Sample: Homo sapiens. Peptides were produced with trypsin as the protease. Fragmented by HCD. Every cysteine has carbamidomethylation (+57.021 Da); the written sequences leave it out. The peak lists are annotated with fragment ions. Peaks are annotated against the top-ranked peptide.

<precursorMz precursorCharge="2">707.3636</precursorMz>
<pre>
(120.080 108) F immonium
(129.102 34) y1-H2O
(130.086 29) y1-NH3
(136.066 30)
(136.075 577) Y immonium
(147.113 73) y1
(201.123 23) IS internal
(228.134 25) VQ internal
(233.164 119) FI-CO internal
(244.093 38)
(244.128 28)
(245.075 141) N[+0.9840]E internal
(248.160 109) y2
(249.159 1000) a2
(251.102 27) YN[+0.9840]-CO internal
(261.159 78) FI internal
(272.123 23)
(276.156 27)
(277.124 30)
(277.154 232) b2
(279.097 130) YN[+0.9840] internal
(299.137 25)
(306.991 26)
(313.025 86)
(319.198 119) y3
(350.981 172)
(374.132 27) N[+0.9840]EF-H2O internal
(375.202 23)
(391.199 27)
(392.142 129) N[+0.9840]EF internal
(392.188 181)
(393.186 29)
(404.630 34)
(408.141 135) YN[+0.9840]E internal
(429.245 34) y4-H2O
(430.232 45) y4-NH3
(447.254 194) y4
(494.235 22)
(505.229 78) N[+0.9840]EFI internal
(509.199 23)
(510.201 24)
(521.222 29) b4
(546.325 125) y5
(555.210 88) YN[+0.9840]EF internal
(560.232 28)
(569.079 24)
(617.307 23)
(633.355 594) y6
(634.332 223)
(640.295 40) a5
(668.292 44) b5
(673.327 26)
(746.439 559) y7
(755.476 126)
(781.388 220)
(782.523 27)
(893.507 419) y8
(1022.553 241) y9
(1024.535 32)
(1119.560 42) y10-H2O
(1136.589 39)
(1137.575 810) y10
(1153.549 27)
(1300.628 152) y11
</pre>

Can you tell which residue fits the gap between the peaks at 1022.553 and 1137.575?
gap=115.022; residue=asparagine (N) with deamidation; residue mass=115.027

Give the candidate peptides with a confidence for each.
IYN[+0.9840]EFISVQATK
Confidence: almost certain

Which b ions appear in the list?
b2, b4 and b5.